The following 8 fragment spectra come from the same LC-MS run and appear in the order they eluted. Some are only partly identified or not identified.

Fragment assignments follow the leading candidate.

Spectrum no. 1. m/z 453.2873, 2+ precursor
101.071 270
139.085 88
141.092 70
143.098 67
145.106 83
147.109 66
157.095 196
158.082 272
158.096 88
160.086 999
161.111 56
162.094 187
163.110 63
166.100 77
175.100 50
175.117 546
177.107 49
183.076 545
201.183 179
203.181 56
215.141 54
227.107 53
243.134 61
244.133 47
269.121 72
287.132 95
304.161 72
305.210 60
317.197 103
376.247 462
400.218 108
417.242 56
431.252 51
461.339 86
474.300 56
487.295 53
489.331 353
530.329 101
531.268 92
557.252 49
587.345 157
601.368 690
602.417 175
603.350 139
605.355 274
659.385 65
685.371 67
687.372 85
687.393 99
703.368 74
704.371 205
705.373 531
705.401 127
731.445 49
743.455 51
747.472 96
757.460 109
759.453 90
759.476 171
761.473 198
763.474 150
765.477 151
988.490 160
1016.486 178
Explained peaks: -
Interpretation: unassigned

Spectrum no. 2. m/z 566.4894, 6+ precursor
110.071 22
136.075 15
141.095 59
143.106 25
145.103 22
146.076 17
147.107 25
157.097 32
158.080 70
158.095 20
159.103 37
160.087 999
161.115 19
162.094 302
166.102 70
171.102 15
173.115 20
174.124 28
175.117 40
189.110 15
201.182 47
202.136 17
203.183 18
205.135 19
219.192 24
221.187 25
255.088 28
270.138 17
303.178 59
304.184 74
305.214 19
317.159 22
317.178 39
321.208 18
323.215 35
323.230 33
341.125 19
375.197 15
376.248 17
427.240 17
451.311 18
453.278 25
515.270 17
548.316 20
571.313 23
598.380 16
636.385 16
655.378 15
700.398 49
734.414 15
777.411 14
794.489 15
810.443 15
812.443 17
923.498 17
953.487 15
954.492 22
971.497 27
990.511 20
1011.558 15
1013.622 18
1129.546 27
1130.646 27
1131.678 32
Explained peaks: -
Interpretation: not identified

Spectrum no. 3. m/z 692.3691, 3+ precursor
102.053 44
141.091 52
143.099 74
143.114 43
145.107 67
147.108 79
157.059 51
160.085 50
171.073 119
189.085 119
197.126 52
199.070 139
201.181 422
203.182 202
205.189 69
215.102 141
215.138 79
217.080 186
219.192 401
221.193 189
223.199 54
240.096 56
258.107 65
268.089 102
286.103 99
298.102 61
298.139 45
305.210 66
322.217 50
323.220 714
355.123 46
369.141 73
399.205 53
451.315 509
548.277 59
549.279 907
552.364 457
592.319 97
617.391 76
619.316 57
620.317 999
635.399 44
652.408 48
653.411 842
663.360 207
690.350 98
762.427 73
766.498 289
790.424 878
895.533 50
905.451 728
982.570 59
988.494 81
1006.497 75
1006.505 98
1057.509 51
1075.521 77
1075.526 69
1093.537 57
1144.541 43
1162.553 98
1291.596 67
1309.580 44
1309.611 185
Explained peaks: -
Interpretation: unassigned

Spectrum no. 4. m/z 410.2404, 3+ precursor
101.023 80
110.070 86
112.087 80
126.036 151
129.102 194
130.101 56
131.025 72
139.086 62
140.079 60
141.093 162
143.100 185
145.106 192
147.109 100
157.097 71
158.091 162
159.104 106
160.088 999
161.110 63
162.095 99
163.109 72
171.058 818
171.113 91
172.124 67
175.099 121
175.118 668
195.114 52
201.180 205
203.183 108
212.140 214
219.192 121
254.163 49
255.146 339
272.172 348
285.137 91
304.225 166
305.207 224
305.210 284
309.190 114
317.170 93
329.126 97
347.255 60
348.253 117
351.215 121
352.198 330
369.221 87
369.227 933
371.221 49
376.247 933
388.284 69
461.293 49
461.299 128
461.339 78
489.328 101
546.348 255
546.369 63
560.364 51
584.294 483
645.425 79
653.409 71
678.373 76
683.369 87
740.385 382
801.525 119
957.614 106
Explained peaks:
mz,ion
175.118,y1
272.172,y2
740.385,y7
376.247,b1
489.328,b2
560.364,b3
158.091,y1-NH3
255.146,y2-NH3
348.253,a1
461.339,a2
112.087,imm. R-NH3
305.210,whole tag
Interpretation: [iTRAQ8plex]-ALAGPGWPR
Probability correct: 55%

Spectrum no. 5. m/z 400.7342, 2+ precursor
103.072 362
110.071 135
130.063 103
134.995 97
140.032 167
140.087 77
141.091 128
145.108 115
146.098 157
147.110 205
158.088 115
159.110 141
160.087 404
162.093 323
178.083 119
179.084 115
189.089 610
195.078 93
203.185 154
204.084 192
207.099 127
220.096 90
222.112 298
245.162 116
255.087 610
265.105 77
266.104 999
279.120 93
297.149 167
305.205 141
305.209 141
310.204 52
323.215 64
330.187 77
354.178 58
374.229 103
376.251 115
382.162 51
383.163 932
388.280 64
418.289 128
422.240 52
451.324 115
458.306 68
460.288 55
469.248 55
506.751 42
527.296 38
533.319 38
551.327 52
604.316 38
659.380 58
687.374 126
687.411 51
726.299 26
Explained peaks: -
Interpretation: unassigned

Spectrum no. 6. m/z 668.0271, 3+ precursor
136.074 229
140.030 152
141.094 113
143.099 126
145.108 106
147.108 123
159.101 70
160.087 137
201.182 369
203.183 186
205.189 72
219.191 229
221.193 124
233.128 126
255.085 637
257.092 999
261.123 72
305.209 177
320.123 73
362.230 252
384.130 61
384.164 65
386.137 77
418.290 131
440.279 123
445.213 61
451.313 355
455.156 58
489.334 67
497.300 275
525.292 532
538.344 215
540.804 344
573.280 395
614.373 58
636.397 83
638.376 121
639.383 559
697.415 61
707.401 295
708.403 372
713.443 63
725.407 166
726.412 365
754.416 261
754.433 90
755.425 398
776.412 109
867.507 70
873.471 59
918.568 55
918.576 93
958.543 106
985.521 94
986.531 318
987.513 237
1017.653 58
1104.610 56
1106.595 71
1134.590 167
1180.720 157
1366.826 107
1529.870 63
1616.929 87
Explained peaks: -
Interpretation: not identified

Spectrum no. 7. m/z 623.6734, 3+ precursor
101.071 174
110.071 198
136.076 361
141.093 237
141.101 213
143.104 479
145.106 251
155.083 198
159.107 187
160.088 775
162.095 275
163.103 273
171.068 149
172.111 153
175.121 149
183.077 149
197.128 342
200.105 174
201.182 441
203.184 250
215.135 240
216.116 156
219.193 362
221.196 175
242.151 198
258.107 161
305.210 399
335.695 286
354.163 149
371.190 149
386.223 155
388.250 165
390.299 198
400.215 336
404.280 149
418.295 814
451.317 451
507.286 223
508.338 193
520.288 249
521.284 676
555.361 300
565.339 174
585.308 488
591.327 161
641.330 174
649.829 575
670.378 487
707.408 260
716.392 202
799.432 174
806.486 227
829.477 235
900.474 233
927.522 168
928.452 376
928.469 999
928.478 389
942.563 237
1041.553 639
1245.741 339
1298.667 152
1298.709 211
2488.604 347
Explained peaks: -
Interpretation: no peptide assigned

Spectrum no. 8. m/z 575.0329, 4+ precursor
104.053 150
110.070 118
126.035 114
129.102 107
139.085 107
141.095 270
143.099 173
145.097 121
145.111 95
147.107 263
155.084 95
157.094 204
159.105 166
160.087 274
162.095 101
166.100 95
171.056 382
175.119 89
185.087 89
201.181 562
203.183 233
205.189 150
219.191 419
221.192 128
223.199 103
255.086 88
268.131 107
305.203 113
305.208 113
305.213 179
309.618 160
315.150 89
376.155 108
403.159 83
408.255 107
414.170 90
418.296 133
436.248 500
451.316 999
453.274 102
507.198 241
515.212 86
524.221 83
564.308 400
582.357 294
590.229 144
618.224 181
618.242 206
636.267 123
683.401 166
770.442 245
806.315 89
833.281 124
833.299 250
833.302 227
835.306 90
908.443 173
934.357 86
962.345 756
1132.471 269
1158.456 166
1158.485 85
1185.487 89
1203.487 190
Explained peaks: -
Interpretation: unassigned

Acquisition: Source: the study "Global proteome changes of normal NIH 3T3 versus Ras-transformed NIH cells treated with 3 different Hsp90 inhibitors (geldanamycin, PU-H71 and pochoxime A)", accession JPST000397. Organism: Mus musculus. Conditions of this sample: material: cultured fibroblast cells; time: 24 h treatment; medium: DMEM with 10% fetal bovine serum; mixed in run: normal NIH-3T3 and Ras-transformed NIH-3T3 cells treated with vehicle (DMSO), geldanamycin, PU-H71 or pochoxime A. Proteins were cut into peptides with trypsin. The peptides were measured on TripleTOF 5600.